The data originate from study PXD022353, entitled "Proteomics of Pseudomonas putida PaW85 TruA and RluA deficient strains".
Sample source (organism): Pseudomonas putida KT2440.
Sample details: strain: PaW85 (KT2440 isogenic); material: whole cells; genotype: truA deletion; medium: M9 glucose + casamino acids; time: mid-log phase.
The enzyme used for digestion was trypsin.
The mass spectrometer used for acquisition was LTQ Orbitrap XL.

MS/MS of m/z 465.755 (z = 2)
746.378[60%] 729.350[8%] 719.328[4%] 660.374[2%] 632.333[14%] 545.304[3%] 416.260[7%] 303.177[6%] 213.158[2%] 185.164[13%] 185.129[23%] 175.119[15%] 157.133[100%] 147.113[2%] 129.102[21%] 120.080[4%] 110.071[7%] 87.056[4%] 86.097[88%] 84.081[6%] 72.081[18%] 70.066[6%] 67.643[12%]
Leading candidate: AINSEIQR
Certainty: very high
Alternative assignments: none
Chemical formula: C38H67N13O14
Backbone bonds with an ion: 6 of 7
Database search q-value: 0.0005
From protein: Aspartyl/glutamyl-tRNA(Asn/Gln) amidotransferase subunit B (gatB, Q88PC0)
Position in protein: 226-233
Organism: Pseudomonas putida
Measured neutral mass: 929.495 Da
Residues whose order the peaks leave open: A1-I2
Peak assignments: 157.133 is a2, 86.097 is L/I immonium, 746.378 is y6, 185.129 is b2, 175.119 is y1, 632.333 is y5, 729.350 is y6-NH3, 416.260 is y3, 303.177 is y2, 87.056 is N immonium, 545.304 is y4